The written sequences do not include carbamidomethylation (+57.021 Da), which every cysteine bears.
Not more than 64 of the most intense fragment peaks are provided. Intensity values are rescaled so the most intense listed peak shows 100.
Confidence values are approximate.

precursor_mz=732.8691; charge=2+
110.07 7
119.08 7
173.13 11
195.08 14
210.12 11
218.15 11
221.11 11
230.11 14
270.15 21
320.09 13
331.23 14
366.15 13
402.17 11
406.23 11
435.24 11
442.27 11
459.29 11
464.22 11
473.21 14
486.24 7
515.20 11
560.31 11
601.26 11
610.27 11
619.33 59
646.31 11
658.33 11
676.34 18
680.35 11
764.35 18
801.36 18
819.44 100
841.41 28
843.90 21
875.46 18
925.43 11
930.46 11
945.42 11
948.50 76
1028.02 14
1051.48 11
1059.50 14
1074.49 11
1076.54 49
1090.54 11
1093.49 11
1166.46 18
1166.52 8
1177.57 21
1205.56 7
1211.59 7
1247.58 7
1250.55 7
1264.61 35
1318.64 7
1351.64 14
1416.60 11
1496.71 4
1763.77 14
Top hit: LSSTQESICQLAK
Certainty: 0.99
Formula: C60H105N17O23S
Calculated mass: 1463.7290 Da
Precursor mass error: -3.6 ppm
Backbone bonds with an ion: 11 of 12
Protein match: Huntingtin-interacting protein 1 (HIP1, A0A0B8RZH9)
Organism: Sus scrofa
Precursor neutral mass: 1463.724 Da
Order not shown by the fragments: S7-I8
Peaks accounted for:
mz,ion
173.13,a2
218.15,y2
230.11,TQ internal
331.23,y3
442.27,y4-NH3
459.29,y4
619.33,y5
646.31,b6
676.34,y12^2
819.44,y7
930.46,y8-H2O
948.50,y8
1059.50,y9-NH3
1076.54,y9
1177.57,y10
1247.58,b11
1264.61,y11
1318.64,b12
1351.64,y12

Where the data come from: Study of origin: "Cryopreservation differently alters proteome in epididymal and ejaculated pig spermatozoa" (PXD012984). The biological source of the sample is Sus scrofa domesticus. Experimental condition: material: spermatozoa. Digestion enzyme: trypsin. Measured on TripleTOF 5600.